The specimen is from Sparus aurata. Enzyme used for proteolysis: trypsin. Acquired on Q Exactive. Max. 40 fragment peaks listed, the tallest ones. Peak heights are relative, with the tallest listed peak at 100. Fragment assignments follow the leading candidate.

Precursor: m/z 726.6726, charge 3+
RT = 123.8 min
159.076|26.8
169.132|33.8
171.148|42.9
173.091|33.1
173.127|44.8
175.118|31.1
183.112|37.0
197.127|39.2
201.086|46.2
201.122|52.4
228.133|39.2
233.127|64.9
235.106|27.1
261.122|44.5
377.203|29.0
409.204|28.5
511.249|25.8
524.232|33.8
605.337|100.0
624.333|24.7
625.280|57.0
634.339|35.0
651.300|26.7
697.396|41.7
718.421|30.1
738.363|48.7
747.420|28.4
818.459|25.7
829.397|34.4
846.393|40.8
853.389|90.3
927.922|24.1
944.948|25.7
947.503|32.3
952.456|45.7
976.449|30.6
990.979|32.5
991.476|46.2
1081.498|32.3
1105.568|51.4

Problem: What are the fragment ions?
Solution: a2 = 173.091 | b2 = 201.086 | y3 = 409.204 | b5 = 511.249 | y4 = 524.232 | b6 = 624.333 | y5 = 625.280 | y6 = 738.363 | y7 = 853.389 | y8 = 952.456 | y9 = 1081.498

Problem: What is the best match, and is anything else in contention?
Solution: AENPVISADAEEVDLTDFDK, firm

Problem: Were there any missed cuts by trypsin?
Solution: No missed cleavages.

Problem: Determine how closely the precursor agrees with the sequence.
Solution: The m/z should be 726.6743 in theory, so the error is -2.4 ppm.

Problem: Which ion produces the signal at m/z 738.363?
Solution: It is y6 at m/z 738.363: the last 6 residues (LTDFDK), charge 1+.